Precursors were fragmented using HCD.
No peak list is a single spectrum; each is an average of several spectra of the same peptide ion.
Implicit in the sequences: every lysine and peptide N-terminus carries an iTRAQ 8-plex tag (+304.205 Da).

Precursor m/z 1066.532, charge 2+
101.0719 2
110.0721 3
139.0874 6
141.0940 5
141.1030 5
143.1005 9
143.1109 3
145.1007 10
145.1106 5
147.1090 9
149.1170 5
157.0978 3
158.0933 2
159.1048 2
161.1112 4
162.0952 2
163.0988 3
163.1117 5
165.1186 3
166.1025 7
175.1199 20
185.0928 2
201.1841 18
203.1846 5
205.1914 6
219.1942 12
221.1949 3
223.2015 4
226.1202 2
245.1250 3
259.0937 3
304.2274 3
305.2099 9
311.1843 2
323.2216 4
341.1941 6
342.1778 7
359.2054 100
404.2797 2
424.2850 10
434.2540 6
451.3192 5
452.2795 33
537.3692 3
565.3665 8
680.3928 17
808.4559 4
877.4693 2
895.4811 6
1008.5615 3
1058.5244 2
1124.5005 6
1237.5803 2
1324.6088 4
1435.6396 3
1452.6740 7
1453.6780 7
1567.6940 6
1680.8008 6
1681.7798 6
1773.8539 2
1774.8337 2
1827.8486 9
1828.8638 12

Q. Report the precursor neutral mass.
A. The neutral mass is 2131.049 Da, from (m/z − 1.00728) × 2.

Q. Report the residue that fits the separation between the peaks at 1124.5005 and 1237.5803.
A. A residue mass of 113.0841, that of leucine or isoleucine (L/I), matches the observed gap of 113.0798.

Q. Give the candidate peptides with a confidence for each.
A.
* FIDQSISANTNYDPSR: very high, 99%

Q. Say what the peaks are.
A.
101.0719,Imm-Q
157.0978,internal PS-CO
158.0933,y1-NH3
175.1199,y1
185.0928,internal PS
245.1250,y2-NH3
305.2099,cleaved tag
341.1941,y3-H2O
342.1778,y3-NH3
359.2054,y3
424.2850,a1
452.2795,b1
537.3692,a2
565.3665,b2
680.3928,b3
808.4559,b4
877.4693,b5-H2O
895.4811,b5
1008.5615,b6
1124.5005,y10
1237.5803,y11
1324.6088,y12
1435.6396,y13-NH3
1452.6740,y13
1453.6780,y13 iso1
1567.6940,y14
1680.8008,y15
1681.7798,y15 iso1
1773.8539,b13
1774.8337,b13 iso1

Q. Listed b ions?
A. b1, b2, b3, b4, b5, b6 and b13.

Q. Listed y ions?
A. y1, y3, y10, y11, y12, y13, y14 and y15.

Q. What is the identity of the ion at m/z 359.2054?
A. The peak at m/z 359.2054 is the ion y3, which here means the last 3 residues (PSR), charge 1+.

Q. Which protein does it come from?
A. Ribonucleoside-diphosphate reductase 1 subunit alpha (nrdA, P00452), residues 688 to 703.